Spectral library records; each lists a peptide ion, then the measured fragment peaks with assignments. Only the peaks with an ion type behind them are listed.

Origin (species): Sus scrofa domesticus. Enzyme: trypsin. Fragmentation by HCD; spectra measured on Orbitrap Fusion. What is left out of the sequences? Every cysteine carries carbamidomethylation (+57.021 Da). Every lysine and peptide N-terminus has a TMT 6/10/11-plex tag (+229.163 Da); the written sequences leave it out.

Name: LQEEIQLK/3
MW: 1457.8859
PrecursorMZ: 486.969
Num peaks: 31
101.071 7 Imm-Q
102.055 15 Imm-E
214.154 3 int IQ-CO
230.170 54 intact tag
241.082 12 int EE-H2O
242.150 4 int IQ
245.183 2 y2²⁺
258.108 1 int QE
259.092 2 int EE
315.259 16 a1
343.254 43 b1
359.249 2 y1-NH3
376.275 100 y1
443.318 7 a2
454.286 3 b2-NH3
471.312 50 b2
489.359 67 y2
572.359 22 a3
583.328 4 b3-NH3
599.405 3 y3-H2O
600.354 62 b3
600.394 15 y3-NH3
617.417 28 y3
701.401 41 a4
711.385 3 b4-H2O
729.396 100 b4
730.498 2 y4
814.484 3 a5
824.468 2 b5-H2O
842.481 10 b5
970.535 3 b6
Confidence: 0.99

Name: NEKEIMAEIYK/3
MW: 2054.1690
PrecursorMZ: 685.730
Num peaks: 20
102.055 4 Imm-E
136.076 8 Imm-Y
230.170 100 intact tag
344.212 8 b1
376.275 60 y1
445.257 5 a2
473.256 9 b2
480.281 53 b4²⁺
536.823 25 b5²⁺
539.338 27 y2
602.343 25 b6²⁺
637.863 23 b7²⁺
652.422 13 y3
702.383 48 b8²⁺
758.925 12 b9²⁺
759.424 13 b9²⁺ 13C
781.461 6 y4
852.503 16 y5
983.539 12 y6
1096.622 8 y7
Confidence: 0.99

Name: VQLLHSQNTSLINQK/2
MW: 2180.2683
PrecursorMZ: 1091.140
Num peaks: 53
110.071 8 Imm-H
216.098 3 int SQ
225.098 5 int HS
230.170 100 intact tag
251.150 4 int LH
301.243 24 a1
329.238 41 b1
355.233 2 int QLL
376.275 30 y1
429.302 6 a2
457.296 100 b2
467.199 3 int HSQN
486.323 3 y2-H2O
487.305 3 y2-NH3
504.333 25 y2
542.386 30 a3
570.380 95 b3
575.330 2 b8²⁺
601.350 7 y3-NH3
616.847 2 b9-H2O²⁺
618.376 56 y3
625.855 5 b9²⁺
629.347 4 y9-NH3²⁺
655.470 13 a4
660.365 7 b10-H2O²⁺
669.370 3 b10²⁺
683.464 93 b4
716.907 5 b11-H2O²⁺
731.459 24 y4
740.906 4 y11-H2O²⁺
749.909 8 y11²⁺
792.527 14 a5
806.455 3 y12²⁺
820.521 35 b5
844.544 15 y5
889.542 3 b6-H2O
907.554 12 b6
918.509 6 y14-NH3²⁺
931.574 14 y6
1017.599 3 b7-H2O
1032.620 12 y7
1035.614 6 b7
1082.130 13 precursor-H2O²⁺
1082.627 24 precursor-NH3²⁺
1129.642 3 y8-NH3
1146.662 14 y8
1149.651 7 b8
1257.693 5 y9-NH3
1274.719 7 y9
1344.724 3 y10-NH3
1361.754 18 y10
1498.813 7 y11
1499.811 7 y11 13C
Confidence: 0.99

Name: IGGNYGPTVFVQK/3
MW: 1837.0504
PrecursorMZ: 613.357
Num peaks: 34
120.081 44 Imm-F
136.075 37 Imm-Y
171.112 9 int PT-CO
181.097 24 int PT-H2O
199.107 5 int PT
219.149 17 int VF-CO
230.170 100 intact tag
244.157 7 y2-NH3²⁺
247.143 4 int VF
315.259 13 a1
343.254 27 b1
376.275 85 y1
457.297 7 b3
486.324 5 y2-H2O
487.307 28 y2-NH3
504.334 62 y2
543.342 5 a4
571.339 64 b4
603.402 38 y3
625.360 10 y9-H2O²⁺
682.879 4 y10-NH3²⁺
691.387 6 y10²⁺
706.408 21 a5
734.403 37 b5
750.470 41 y4
774.395 5 b6-NH3
791.423 74 b6
849.539 6 y5
961.524 5 a8
971.512 30 b8-H2O
989.523 17 b8
1060.598 4 a9
1070.576 15 b9-H2O
1088.590 6 b9
Confidence: 0.99

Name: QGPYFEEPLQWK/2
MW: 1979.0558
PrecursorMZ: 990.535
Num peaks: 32
120.081 5 Imm-F
136.076 6 Imm-Y
159.092 4 Imm-W
230.170 100 intact tag
330.234 16 a1
339.202 4 int PLQ
358.229 27 b1
376.275 46 y1
387.254 2 a2
415.250 14 b2
562.355 20 y2
647.372 6 a4
673.385 4 y3-NH3
675.367 10 b4
690.413 13 y3
794.439 8 a5
803.496 3 y4
822.437 8 b5
883.518 3 y5-NH3
900.549 30 y5
923.484 4 a6
951.477 15 b6
981.531 6 precursor-H2O²⁺
982.020 4 precursor-NH3²⁺
982.526 7 precursor-NH3²⁺ 13C
1011.573 3 y6-H2O
1029.594 4 y6
1052.518 3 a7
1080.518 13 b7
1290.659 4 b9
1305.704 3 y8
1418.709 3 b10
Confidence: 0.99